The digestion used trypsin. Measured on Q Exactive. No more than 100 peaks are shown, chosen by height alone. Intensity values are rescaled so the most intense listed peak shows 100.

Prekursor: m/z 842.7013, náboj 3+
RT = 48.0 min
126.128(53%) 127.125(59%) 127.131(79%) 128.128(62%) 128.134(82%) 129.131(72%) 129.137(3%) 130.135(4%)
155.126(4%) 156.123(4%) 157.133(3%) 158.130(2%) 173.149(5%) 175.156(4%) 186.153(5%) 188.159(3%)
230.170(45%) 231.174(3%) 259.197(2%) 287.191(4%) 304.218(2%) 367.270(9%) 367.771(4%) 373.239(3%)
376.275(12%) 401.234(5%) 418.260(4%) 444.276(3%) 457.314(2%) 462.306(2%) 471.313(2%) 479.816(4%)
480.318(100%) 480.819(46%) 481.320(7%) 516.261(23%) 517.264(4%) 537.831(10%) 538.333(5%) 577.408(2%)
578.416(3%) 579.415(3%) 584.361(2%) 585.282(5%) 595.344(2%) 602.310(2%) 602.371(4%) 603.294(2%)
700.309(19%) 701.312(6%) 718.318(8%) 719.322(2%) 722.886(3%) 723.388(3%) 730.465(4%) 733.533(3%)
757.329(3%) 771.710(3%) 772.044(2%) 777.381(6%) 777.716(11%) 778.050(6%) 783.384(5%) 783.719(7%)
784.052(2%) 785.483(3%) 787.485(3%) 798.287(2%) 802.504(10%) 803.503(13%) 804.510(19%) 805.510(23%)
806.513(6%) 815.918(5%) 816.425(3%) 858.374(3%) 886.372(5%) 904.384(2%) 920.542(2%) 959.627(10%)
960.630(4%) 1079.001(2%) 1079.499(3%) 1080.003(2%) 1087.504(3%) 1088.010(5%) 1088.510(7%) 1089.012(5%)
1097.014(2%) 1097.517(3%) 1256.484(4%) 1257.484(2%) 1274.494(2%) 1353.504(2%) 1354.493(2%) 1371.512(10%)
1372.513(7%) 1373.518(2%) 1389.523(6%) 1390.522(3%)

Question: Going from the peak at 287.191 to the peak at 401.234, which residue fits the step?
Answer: The spacing comes out at 114.043. That corresponds to asparagine (N), residue mass 114.043.

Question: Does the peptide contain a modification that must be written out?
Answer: Yes, specifically a TMT 6/10/11-plex tag on the N-terminus, phosphorylation on S4, phosphorylation on S10, a TMT 6/10/11-plex tag on K15 and a TMT 6/10/11-plex tag on K16.

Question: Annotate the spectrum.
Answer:
376.275,y1 +K(tmt)
733.533,y2 +K(tmt)
367.270,y2^2
959.627,y4 +PE
480.318,y4^2
537.831,y5^2 +D
595.344,y6^2 +D
287.191,b1 +(tmt)-G
401.234,b2 +N
516.261,b3 +D
798.287,b5 +S(ph)D
471.313,y4-H2O^2
722.886,y9-H3PO4^2
815.918,y11-H3PO4^2
585.282,b4-H3PO4
700.309,b5-H3PO4
757.329,b6-H3PO4
886.372,b7-H3PO4
259.197,a1
373.239,a2
584.361,PEK(tmt) internal
230.170,whole tag
126.128,reporter ion
127.125,reporter ion
127.131,reporter ion
128.128,reporter ion
128.134,reporter ion
129.131,reporter ion
129.137,reporter ion
130.135,reporter ion
231.174,whole tag M+1
367.771,y2^2 M+1
480.819,y4^2 M+1
481.320,y4^2 M+2
517.264,b3 M+1
538.333,y5^2 M+1
701.312,b5-H3PO4 M+1
723.388,y9-H3PO4^2 M+1
816.425,y11-H3PO4^2 M+1
960.630,y4 M+1

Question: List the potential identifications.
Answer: (tmt)-GNDS(ph)DGEGES(ph)DDPEK(tmt)K(tmt)
Confidence in the match: 99%
Lower-ranked matches: n/a

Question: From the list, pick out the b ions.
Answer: b1, b2, b3 and b5.

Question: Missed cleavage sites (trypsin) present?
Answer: Missed cleavages: 1; C-terminal to K15.

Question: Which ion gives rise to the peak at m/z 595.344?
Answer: The annotation at m/z 595.344 is y6^2, which stands for the last 6 residues (DDPEKK), charge 2+.